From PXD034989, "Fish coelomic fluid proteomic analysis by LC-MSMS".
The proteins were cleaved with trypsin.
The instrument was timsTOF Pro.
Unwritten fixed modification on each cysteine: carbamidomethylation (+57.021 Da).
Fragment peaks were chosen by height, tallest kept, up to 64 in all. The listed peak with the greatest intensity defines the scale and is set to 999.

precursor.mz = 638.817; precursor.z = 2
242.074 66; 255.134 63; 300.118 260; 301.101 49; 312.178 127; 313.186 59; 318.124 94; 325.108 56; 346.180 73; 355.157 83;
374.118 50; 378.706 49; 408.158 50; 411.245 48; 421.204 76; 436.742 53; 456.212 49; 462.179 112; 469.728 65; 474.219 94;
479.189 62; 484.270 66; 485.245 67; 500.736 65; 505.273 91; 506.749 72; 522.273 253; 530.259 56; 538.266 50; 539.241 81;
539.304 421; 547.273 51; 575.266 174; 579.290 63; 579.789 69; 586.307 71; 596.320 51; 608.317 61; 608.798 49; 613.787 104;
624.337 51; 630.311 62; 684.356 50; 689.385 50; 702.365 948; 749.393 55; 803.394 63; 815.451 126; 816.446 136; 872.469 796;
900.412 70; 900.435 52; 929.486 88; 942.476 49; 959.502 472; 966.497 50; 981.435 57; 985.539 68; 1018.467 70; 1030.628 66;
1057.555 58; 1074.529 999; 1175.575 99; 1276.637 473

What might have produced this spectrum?
TTDSGLYQVHR
How sure: near certain

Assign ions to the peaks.
b3-H2O (300.118); y2 (312.178); b3 (318.124); y3 (411.245); int. SGLY (421.204); y7(2+) (436.742); b5 (462.179); y4-NH3 (522.273); y4 (539.304); a6 (547.273); b6 (575.266); y10-H2O(2+) (579.290); y10-H2O(2+) isotope (579.789); y5 (702.365); y6 (815.451); y7 (872.469); y8-NH3 (942.476); y8 (959.502); y9 (1074.529); y10 (1175.575)

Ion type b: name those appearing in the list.
b3, b5 and b6.

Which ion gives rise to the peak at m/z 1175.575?
m/z: 1175.575 | Ion: y10 | Description: the last 10 residues (TDSGLYQVHR), charge 1+

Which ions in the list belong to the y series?
y2, y3, y4, y5, y6, y7, y8, y9 and y10.